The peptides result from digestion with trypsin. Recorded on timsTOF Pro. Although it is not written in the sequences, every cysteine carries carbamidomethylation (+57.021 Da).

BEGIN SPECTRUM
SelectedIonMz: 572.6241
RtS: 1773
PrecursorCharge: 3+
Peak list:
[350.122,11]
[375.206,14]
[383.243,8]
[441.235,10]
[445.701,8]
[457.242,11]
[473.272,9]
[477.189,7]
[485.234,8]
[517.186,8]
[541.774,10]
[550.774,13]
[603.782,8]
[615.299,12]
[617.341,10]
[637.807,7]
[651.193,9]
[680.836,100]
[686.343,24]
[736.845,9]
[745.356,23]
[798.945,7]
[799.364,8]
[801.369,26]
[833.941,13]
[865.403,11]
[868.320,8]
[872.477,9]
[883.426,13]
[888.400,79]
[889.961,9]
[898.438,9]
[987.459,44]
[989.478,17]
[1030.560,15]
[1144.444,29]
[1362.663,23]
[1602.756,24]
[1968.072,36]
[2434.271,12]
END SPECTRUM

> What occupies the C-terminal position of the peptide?
Arginine (R).

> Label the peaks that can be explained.
615.299 → y5
686.343 → y6 +A
801.369 → y7 +D
888.400 → y8 +S
987.459 → y9 +V
550.774 → y10^2 +L
680.836 → y12^2 +PY
745.356 → y13^2 +E
1030.560 → b9
485.234 → y9-H2O^2
541.774 → y10-H2O^2
736.845 → y13-NH3^2
473.272 → int PYLV

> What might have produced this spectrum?
LLEPYLVSDATMAHR
Chance of being right: 90%

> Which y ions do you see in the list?
y5, y6, y7, y8, y9, y10, y12 and y13.

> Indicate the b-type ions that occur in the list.
b9.